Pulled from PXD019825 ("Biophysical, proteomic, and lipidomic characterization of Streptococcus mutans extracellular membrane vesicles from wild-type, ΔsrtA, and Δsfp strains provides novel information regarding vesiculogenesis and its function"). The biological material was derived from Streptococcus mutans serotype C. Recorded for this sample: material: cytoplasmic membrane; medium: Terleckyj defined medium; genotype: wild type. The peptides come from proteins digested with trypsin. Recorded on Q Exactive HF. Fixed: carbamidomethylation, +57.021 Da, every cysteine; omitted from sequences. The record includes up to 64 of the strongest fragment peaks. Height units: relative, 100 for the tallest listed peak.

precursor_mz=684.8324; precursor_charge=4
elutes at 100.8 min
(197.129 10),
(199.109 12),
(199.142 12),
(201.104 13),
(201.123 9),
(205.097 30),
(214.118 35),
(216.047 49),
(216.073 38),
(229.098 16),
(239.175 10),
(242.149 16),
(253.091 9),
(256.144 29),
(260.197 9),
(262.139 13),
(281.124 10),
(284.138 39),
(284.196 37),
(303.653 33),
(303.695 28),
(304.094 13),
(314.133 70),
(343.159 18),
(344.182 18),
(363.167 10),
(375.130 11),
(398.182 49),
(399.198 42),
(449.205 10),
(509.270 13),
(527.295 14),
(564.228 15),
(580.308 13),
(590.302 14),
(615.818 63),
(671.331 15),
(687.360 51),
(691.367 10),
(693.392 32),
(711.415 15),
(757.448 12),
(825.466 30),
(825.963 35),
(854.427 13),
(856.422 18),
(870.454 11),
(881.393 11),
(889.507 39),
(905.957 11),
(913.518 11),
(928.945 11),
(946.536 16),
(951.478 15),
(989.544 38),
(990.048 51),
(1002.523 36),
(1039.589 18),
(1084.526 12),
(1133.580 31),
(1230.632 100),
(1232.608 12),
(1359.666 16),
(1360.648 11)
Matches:
#1 FGLPTDYSPWNVEPMYQALKHDK 90%
Formula: C127H182N30O36S
Precursor mass error: -1.8 ppm
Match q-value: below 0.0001
Source protein: 3-dehydroquinate synthase (aroB, Q8DUW2)
Protein's organism: Streptococcus mutans
Neutral mass: 2735.300 Da
Residues whose order the peaks leave open: F1-G2, L3-S8, P9-V12, Y16-Q17, A18-L19, D22-K23
Peak identities:
y_10: 1230.632
PTD internal: 314.133
y_10²⁺: 615.818
PWN internal: 398.182
y_3: 399.198
y_8: 1002.523
y_9: 1133.580
b_2: 205.097
NVE internal: 343.159
y_11: 1359.666
PTDYS internal: 564.228
y_11-H2O²⁺: 671.331
y_6: 711.415
y_4: 527.295
y_2: 262.139
b_8: 881.393
YQA internal: 363.167